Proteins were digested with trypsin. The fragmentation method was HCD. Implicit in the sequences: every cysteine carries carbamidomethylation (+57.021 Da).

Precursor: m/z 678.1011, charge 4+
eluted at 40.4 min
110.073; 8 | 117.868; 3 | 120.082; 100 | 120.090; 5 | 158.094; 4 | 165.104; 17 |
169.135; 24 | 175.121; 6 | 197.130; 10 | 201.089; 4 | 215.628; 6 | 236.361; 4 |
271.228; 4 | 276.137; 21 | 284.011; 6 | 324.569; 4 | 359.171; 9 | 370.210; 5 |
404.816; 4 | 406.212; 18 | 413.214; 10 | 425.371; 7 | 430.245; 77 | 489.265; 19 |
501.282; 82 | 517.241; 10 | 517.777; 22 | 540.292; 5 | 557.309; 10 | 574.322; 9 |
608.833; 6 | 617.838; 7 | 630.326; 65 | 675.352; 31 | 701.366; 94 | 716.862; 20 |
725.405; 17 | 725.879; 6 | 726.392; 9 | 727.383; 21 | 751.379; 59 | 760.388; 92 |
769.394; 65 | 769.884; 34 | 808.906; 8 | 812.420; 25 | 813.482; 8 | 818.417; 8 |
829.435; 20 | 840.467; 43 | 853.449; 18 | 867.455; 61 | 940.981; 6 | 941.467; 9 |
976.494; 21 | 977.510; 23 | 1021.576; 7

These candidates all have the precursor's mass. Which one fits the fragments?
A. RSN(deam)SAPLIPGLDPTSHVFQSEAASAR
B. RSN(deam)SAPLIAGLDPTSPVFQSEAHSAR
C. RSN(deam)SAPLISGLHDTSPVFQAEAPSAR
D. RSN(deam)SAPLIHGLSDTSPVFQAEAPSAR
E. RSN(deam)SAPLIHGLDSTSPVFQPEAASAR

Candidate D.

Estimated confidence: high
Interpreted peaks: 110.073 immonium H; 120.082 immonium F; 158.094 y1-NH3; 169.135 internal PV-CO; 175.121 y1; 197.130 internal PV; 201.089 internal AE; 215.628 y4 2+; 276.137 internal FQ; 359.171 b3; 406.212 y8-H2O 2+; 413.214 y4-NH3; 430.245 y4; 489.265 b9 2+; 501.282 y5; 517.241 b5; 517.777 b10 2+; 574.322 b11 2+; 608.833 b12-H2O 2+; 617.838 b12 2+; 630.326 y6; 675.352 b13 2+; 701.366 y7; 716.862 b14-H2O 2+; 725.879 b14 2+; 727.383 b7; 760.388 b15-H2O 2+; 769.394 b15 2+; 808.906 b16-H2O 2+; 829.435 y8; 840.467 b8; 867.455 b17 2+; 940.981 b18 2+; 976.494 y9